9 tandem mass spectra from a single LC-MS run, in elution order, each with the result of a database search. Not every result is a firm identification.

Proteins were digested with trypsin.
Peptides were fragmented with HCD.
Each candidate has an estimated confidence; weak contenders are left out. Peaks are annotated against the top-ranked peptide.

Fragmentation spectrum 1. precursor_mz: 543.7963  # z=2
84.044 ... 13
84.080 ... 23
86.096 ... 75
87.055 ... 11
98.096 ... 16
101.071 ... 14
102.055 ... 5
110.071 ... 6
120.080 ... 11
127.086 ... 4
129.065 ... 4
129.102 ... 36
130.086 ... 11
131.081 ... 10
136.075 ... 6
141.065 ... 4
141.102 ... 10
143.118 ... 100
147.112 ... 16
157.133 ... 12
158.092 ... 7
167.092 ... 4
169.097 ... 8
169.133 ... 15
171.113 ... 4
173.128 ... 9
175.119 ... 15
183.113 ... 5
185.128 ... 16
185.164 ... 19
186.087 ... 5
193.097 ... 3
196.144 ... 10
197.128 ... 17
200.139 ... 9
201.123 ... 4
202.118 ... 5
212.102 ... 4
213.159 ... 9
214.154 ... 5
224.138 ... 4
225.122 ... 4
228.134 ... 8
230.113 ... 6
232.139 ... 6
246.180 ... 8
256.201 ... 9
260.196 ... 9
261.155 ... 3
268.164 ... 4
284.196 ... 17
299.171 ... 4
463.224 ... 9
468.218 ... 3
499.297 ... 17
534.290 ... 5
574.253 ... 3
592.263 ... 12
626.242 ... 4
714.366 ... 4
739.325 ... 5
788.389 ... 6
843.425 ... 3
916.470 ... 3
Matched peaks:
147.112  y1
246.180  y2
916.470  y8
171.113  b1
228.134  b2
129.102  y1-H2O
130.086  y1-NH3
714.366  y6-NH3
143.118  a1
200.139  a2
84.044  imm(E-H2O)
84.080  imm(K-NH3)
86.096  imm(L/I)
101.071  imm(Q)
102.055  imm(E)
Interpretation: (cam)-IGQQEVEVK
Confidence in the match: speculative

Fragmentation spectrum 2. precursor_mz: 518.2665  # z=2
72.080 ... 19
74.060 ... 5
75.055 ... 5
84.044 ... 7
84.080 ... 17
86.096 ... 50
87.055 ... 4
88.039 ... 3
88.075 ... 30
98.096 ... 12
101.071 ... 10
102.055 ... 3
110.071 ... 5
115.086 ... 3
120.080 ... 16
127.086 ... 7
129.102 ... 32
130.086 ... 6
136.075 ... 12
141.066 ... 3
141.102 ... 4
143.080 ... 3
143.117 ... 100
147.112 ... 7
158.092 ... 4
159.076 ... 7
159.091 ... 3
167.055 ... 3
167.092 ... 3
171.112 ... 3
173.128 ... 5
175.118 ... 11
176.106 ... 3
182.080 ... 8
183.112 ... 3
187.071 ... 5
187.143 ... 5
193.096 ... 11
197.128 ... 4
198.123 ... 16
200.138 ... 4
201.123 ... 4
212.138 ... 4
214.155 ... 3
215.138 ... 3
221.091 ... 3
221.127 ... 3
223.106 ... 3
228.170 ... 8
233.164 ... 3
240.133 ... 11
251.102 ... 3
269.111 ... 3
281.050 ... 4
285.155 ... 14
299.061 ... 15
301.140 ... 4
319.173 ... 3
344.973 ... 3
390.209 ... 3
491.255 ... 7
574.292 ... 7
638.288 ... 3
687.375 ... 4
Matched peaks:
175.118  y1
319.173  y3
390.209  y4
491.255  y5
638.288  y6
171.112  b1
285.155  b2
158.092  y1-NH3
574.292  y6-CH4SO
687.375  y7-CH4SO
143.117  a1
74.060  imm(T)
86.096  imm(L/I)
87.055  imm(N)
Interpretation: (cam)-LNIM(ox)TAGSR
Confidence in the match: fair

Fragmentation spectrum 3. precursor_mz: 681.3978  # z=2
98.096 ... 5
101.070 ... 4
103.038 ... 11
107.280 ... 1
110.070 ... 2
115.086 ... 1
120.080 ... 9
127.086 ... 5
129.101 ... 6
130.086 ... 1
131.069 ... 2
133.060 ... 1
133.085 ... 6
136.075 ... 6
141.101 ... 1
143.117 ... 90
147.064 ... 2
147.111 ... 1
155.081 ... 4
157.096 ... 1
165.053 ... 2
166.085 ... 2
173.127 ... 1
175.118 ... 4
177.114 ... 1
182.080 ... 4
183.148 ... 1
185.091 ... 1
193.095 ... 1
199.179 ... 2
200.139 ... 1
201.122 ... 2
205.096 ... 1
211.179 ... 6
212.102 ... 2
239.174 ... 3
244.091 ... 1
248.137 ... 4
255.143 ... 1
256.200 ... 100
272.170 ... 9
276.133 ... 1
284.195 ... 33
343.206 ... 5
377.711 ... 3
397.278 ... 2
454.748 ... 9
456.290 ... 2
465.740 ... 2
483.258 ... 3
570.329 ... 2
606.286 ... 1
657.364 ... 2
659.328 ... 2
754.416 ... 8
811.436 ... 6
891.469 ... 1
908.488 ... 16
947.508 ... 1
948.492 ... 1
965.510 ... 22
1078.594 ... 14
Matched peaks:
175.118  y1
272.170  y2
343.206  y3
456.290  y4
570.329  y5
657.364  y6
754.416  y7
377.711  y7 2+
811.436  y8
908.488  y9
454.748  y9 2+
965.510  y10
483.258  y10 2+
1078.594  y11
284.195  b2
397.278  b3
255.143  y2-NH3
891.469  y9-NH3
948.492  y10-NH3
143.117  a1
256.200  a2
127.086  internal GP-CO
155.081  internal GP
157.096  internal PS-CO
185.091  internal PS
212.102  internal GPG
Interpretation: (cam)-LLLGPGPSNLAPR
Confidence in the match: fair

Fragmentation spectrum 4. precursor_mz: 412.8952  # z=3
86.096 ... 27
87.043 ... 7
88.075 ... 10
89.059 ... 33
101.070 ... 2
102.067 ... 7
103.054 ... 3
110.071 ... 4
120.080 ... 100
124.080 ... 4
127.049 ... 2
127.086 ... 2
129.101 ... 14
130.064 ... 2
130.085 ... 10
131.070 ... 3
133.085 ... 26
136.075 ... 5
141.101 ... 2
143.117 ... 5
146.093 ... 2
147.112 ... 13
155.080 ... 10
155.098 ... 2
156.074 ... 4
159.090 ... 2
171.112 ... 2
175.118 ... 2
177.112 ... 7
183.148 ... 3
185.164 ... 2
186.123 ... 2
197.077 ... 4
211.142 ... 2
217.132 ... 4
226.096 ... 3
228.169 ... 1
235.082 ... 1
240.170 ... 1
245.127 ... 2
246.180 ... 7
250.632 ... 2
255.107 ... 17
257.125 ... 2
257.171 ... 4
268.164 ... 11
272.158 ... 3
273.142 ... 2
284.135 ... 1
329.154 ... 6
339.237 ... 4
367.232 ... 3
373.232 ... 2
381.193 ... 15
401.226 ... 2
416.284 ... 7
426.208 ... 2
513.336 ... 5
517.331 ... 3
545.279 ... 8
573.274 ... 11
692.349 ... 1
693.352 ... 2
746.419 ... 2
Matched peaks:
147.112  y1
246.180  y2
416.284  y4
517.331  y5
329.154  b2
426.208  b3
573.274  b4
129.101  y1-H2O
130.085  y1-NH3
228.169  y2-H2O
156.074  b2-H2O 2+
545.279  a4
143.117  internal GL-CO
171.112  internal GL
217.132  internal PF-CO
245.127  internal PF
272.158  internal TGL
401.226  internal RPF
86.096  imm(L/I)
120.080  imm(F)
Interpretation: (cam)-DRPFFTGLVK
Confidence in the match: fair

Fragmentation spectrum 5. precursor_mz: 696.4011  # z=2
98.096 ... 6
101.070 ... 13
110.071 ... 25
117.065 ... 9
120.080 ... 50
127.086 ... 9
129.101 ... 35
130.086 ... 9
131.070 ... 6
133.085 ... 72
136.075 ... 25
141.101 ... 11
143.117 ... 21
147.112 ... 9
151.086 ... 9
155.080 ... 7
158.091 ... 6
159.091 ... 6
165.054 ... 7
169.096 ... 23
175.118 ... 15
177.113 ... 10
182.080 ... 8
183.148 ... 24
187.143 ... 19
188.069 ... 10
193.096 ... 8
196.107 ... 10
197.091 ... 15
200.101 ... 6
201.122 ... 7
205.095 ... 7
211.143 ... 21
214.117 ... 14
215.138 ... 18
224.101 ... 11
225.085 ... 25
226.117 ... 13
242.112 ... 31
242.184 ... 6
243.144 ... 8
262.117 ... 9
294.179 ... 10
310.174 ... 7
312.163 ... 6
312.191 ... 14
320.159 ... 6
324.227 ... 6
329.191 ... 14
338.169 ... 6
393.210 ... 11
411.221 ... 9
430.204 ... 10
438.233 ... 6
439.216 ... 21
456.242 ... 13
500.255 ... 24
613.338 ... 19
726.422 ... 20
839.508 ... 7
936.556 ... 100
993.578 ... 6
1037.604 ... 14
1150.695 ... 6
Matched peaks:
175.118  y1
329.191  y3
500.255  y5
613.338  y6
726.422  y7
839.508  y8
936.556  y9
1037.604  y10
1150.695  y11
242.112  b2
456.242  b4
158.091  y1-NH3
312.163  y3-NH3
224.101  b2-H2O
438.233  b4-H2O
117.065  a1
214.117  a2
294.179  internal PLT-H2O
312.191  internal PLT
324.227  internal PIL
Interpretation: (cam)-SPLTPILLGNPGR
Confidence in the match: fair

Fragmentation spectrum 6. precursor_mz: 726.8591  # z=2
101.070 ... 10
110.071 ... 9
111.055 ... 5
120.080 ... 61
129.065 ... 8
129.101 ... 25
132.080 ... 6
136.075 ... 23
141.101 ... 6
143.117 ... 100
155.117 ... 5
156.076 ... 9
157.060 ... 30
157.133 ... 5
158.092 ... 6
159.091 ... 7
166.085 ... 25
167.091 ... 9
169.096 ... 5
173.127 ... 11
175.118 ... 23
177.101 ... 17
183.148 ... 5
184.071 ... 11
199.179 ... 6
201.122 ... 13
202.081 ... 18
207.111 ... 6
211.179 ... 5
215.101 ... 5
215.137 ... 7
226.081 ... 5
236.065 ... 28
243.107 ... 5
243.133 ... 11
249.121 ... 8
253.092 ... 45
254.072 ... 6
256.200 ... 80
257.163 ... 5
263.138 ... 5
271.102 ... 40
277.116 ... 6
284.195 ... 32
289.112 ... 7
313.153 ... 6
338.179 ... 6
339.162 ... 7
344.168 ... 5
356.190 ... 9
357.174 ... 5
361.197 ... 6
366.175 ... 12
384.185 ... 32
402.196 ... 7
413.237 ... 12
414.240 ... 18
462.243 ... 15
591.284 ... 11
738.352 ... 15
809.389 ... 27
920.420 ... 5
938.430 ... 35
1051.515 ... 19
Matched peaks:
175.118  y1
361.197  y2
462.243  y3
591.284  y4
738.352  y5
809.389  y6
938.430  y7
1051.515  y8
202.081  b2
289.112  b3
402.196  b4
158.092  y1-NH3
344.168  y2-NH3
920.420  y7-H2O
184.071  b2-H2O
271.102  b3-H2O
384.185  b4-H2O
120.080  imm(F)
159.091  imm(W)
Interpretation: (cam)-GSSLIEAFETWR
Confidence in the match: fair

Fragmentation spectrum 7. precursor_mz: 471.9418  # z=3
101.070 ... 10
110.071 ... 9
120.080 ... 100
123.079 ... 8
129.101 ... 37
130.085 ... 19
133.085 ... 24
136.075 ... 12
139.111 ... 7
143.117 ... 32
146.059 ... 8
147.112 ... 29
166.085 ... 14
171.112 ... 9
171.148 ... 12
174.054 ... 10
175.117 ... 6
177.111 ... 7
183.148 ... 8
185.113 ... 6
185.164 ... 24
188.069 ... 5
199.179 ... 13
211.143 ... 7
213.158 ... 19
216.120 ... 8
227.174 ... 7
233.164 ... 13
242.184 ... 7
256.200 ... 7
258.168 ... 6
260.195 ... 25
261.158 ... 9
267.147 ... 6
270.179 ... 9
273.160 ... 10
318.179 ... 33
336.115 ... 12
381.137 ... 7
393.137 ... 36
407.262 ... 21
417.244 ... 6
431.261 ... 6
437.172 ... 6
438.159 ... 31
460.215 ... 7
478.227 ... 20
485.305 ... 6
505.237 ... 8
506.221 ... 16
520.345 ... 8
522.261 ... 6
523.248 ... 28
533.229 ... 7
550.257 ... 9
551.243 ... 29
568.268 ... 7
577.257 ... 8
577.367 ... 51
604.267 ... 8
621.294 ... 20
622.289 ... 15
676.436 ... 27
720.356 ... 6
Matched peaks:
147.112  y1
260.195  y2
407.262  y3
520.345  y4
577.367  y5
676.436  y6
568.268  b5
129.101  y1-H2O
130.085  y1-NH3
242.184  y2-H2O
381.137  b3-NH3
437.172  b4-H2O
438.159  b4-NH3
550.257  b5-H2O
551.243  b5-NH3
621.294  b6-H2O
720.356  b7-H2O
101.070  a1
143.117  internal GI-CO
171.112  internal GI
233.164  internal IF-CO
261.158  internal IF
270.179  internal AVV
318.179  internal GIF
417.244  internal VGIF
431.261  internal GIFL
120.080  imm(F)
Interpretation: QPD(cam)GIAVVGIFLK
Confidence in the match: speculative
Next best: (cam)-QPDGIAVVGIFLK, speculative
The doubt is over which residue is modified.

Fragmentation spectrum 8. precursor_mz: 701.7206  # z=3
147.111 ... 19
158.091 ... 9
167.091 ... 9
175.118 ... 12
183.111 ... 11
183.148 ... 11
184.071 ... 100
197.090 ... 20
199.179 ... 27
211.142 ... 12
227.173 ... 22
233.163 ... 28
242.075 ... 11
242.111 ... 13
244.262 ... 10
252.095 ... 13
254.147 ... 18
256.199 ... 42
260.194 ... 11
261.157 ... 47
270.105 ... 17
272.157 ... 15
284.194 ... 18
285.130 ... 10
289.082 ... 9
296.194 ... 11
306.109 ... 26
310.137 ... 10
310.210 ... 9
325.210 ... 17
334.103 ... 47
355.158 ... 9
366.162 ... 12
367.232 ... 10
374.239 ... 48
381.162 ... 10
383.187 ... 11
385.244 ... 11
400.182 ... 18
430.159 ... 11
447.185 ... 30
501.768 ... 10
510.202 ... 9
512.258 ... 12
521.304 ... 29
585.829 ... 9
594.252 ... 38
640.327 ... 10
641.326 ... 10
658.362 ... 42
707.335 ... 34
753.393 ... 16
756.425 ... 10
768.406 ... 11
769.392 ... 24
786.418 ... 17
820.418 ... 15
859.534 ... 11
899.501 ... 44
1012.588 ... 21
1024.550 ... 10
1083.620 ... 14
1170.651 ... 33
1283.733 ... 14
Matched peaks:
147.111  y1
260.194  y2
374.239  y3
521.304  y4
261.157  y4 2+
658.362  y5
786.418  y6
899.501  y7
1012.588  y8
1083.620  y9
1170.651  y10
585.829  y10 2+
1283.733  y11
334.103  b2
447.185  b3
594.252  b4
707.335  b5
820.418  b6
769.392  y6-NH3
270.105  b2-CH4SO
383.187  b3-CH4SO
756.425  b6-CH4SO
306.109  a2
199.179  internal LL-CO
227.173  internal LL
254.147  internal LSA-H2O
272.157  internal LSA
285.130  internal HF
385.244  internal LLSA
512.258  internal HFNL
Interpretation: (cam)-M(ox)ELFLLLSAILQHFNLK
Confidence in the match: tentative

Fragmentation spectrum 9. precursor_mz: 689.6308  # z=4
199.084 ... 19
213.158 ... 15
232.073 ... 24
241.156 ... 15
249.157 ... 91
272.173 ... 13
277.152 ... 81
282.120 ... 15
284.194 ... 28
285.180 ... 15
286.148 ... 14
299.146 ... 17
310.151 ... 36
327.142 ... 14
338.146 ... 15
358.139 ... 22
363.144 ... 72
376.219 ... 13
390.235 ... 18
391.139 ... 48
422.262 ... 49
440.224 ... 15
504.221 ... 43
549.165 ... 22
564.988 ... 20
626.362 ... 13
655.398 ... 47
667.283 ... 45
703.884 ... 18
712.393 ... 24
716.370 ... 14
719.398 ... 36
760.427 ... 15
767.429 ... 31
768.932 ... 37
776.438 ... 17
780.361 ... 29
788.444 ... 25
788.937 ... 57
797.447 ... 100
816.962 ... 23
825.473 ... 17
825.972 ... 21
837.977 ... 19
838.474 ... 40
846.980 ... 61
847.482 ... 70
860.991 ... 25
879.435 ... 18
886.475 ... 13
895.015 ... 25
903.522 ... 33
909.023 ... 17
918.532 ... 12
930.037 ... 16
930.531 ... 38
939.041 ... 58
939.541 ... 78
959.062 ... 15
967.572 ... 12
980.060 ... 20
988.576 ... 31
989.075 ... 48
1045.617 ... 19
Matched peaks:
712.393  y10 2+
768.932  y11 2+
797.447  y12 2+
846.980  y13 2+
564.988  y13 3+
903.522  y14 2+
939.041  y15 2+
626.362  y15 3+
988.576  y16 2+
391.139  b2
504.221  b3
667.283  b4
780.361  b5
879.435  b6
286.148  y2-H2O
703.884  y10-NH3 2+
760.427  y11-NH3 2+
788.444  y12-H2O 2+
788.937  y12-NH3 2+
837.977  y13-H2O 2+
838.474  y13-NH3 2+
895.015  y14-NH3 2+
930.037  y15-H2O 2+
930.531  y15-NH3 2+
980.060  y16-NH3 2+
327.142  b2-CH4SO
440.224  b3-CH4SO
716.370  b5-CH4SO
886.475  b7-CH4SO
363.144  a2
213.158  internal LV
249.157  internal LY-CO
277.152  internal LY
284.194  internal LVA
376.219  internal YLV
390.235  internal LYL
847.482  y13 2+ isotope
939.541  y15 2+ isotope
989.075  y16 2+ isotope
Interpretation: (cam)-M(ox)WLYLVALVGLWTLLRFFRER
Confidence in the match: speculative